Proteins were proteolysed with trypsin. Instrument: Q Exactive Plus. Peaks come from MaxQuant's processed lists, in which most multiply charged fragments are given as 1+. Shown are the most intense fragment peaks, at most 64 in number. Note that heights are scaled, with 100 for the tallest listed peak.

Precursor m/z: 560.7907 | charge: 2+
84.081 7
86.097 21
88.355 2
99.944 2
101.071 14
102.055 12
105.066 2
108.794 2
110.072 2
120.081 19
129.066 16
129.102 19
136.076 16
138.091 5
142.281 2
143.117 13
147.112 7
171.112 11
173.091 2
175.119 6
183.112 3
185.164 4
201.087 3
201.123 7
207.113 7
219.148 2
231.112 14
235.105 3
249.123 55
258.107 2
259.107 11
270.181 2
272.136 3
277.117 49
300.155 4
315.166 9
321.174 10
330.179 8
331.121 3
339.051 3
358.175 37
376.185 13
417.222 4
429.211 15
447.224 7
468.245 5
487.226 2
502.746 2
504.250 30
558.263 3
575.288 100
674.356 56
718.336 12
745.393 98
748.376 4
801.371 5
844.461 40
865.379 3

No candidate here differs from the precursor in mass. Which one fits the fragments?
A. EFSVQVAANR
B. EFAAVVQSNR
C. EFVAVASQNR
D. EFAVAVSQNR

EFVAVASQNR, candidate C. Looking at matched b and y ions, we get 3 for A, 5 for B, 10 for C and 7 for D.

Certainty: very strong, 99%
Annotated peaks:
mz,ion
101.071,Imm-Q
102.055,a1+
120.081,Imm-F
143.117,internal VA-CO
171.112,internal VA
175.119,y1+
249.123,a2+
259.107,b2-H2O+
270.181,internal VAV
272.136,y2-NH3+
277.117,b2+
358.175,b3-H2O+
376.185,b3+
417.222,y3+
429.211,b4-H2O+
447.224,b4+
487.226,y4-NH3+
504.250,y4+
558.263,y5-NH3+
575.288,y5+
674.356,y6+
745.393,y7+
844.461,y8+